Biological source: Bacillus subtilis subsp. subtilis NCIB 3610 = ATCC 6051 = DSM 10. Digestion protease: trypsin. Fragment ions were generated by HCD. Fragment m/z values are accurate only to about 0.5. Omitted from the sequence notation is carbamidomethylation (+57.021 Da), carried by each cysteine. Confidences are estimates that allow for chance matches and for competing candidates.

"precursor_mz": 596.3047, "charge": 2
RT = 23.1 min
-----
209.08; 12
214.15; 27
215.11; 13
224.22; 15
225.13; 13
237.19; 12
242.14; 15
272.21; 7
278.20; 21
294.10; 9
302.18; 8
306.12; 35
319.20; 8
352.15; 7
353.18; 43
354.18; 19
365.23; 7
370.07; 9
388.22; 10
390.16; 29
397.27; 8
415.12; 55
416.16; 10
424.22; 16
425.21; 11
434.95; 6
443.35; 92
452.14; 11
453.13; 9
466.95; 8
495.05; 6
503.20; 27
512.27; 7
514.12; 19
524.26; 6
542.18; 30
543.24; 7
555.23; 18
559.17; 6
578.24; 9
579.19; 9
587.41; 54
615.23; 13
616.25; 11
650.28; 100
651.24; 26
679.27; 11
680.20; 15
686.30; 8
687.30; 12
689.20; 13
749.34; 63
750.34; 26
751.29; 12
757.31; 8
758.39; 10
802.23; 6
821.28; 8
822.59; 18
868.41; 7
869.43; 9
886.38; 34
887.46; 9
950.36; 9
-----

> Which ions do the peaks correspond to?
- y3, 319.20
- y4, 390.16
- y5, 503.20
- y6, 650.28
- y7, 749.34
- y8, 886.38
- y9++, 512.27
- b3, 306.12
- b5, 542.18
- b6, 689.20
- b7, 802.23
- y2-H2O, 214.15
- y3-NH3, 302.18
- y8-H2O, 868.41
- y8-NH3, 869.43
- b5-H2O, 524.26
- a4, 415.12
- precursor-H2O++, 587.41
- b5 isotope, 543.24
- y6 isotope, 651.24
- y7 isotope, 750.34
- y8 isotope, 887.46

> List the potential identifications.
(pyro)-QGHHVFIASGR (0.99)